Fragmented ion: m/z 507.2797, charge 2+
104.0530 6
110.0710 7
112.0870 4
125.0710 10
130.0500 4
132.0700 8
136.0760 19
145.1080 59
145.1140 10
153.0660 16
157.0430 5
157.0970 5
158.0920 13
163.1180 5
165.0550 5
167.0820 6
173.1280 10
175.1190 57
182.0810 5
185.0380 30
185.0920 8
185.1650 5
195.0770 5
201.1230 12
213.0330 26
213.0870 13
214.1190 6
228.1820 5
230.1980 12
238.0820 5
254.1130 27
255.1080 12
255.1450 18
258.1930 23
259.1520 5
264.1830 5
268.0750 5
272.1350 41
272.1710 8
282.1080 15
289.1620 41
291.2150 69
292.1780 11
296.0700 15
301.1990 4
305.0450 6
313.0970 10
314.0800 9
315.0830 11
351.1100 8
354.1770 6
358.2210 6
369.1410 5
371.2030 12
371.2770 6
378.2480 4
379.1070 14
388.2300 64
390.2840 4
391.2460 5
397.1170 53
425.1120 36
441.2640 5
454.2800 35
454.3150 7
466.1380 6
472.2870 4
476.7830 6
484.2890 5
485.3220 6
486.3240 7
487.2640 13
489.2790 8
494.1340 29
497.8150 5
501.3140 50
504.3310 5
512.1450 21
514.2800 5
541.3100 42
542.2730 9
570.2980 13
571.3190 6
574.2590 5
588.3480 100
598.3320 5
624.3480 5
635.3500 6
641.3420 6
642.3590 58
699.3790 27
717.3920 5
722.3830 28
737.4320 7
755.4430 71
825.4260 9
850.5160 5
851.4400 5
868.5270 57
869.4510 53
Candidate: (+144.10)-FSYVTPR, 0.90
Monoisotopic mass: 1012.5464 Da; Error: -1.5 ppm; Share of listed intensity explained: 17%; Source protein: Ubiquitin carboxyl-terminal hydrolase 15 (Usp15, Q8R5H1); Species: Mus musculus; Residues whose order the peaks leave open: none
Interpreted peaks: immonium R-NH3 112.0870 | immonium Y 136.0760 | cleaved tag 145.1080 | y1-NH3 158.0920 | y1 175.1190 | y2-NH3 255.1450 | a1 264.1830 | y2 272.1710 | b1 292.1780 | y4-H2O 454.2800 | y4 472.2870 | a3 514.2800 | b3 542.2730 | y5 635.3500 | b4 641.3420 | y6 722.3830

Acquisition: organism=Mus musculus. Recorded for this sample: material: sperm; itraq mix: Cmtm4 knockout and wild type. The protease used was trypsin. The instrument used was Q Exactive.